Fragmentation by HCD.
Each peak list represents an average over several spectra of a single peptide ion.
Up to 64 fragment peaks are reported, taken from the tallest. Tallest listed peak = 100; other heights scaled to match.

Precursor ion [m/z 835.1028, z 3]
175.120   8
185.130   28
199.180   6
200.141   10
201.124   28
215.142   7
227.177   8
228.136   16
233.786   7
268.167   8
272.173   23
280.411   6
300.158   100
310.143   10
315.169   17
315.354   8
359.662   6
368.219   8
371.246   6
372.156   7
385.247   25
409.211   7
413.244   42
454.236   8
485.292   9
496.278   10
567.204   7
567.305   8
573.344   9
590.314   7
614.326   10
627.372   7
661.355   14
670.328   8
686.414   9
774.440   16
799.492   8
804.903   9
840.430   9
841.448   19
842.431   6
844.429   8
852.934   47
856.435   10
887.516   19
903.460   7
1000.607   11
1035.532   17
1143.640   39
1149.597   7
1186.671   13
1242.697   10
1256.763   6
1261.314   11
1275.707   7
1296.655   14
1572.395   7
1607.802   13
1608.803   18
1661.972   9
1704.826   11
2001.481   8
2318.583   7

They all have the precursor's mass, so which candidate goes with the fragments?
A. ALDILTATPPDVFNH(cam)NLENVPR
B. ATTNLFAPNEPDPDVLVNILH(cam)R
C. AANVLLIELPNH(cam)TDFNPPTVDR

Answer: A

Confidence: very strong, 99%
Annotated peaks: 175.120: y1 | 185.130: b2 | 199.180: IL-CO internal | 200.141: NL-CO internal | 215.142: LT internal | 227.177: IL internal | 228.136: NL internal | 272.173: y2 | 300.158: b3 | 310.143: PPD internal | 371.246: y3 | 385.247: a4 | 409.211: PPDV internal | 413.244: b4 | 485.292: y4 | 614.326: y5 | 627.372: b6 | 670.328: PPDVFN internal | 841.448: y7 | 844.429: y14-NH3^2 | 852.934: y14^2 | 903.460: y15^2 | 1035.532: y8 | 1149.597: y9 | 1296.655: y10 | 1607.802: y13 | 1608.803: y13 13C | 1704.826: y14